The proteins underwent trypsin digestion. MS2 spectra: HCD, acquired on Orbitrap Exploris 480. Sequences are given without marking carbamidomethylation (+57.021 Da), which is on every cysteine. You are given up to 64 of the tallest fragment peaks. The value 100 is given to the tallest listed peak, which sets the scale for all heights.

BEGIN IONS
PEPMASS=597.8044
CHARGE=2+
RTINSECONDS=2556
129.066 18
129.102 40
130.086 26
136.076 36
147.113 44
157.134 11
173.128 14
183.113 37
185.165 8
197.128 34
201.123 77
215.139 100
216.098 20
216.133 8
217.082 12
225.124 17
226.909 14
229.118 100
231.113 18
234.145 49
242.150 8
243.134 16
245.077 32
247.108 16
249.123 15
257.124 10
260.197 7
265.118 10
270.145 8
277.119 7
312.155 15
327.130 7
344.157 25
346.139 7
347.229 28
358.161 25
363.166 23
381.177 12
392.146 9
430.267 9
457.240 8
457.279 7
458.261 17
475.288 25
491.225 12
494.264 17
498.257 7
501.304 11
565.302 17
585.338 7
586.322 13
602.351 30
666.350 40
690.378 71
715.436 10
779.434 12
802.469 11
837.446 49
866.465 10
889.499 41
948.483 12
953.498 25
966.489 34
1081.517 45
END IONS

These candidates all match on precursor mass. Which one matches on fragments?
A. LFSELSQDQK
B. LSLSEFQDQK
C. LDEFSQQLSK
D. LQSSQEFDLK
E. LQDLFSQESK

Best fit: C

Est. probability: 0.99
Ions assigned:
147.11	y1
234.15	y2
347.23	y3
475.29	y4
690.38	y6
837.45	y7
966.49	y8
1081.52	y9
229.12	b2
358.16	b3
129.10	y1-H2O
130.09	y1-NH3
216.13	y2-H2O
457.28	y4-H2O
458.26	y4-NH3
585.34	y5-H2O
586.32	y5-NH3
948.48	y8-H2O
201.12	a2
216.10	int(SQ)
217.08	int(DE-CO)
242.15	int(QL)
245.08	int(DE)
249.12	int(EF-CO)
257.12	int(QQ)
277.12	int(EF)
344.16	int(SQQ)
363.17	int(FSQ)
392.15	int(DEF)
457.24	int(SQQL)
491.23	int(FSQQ)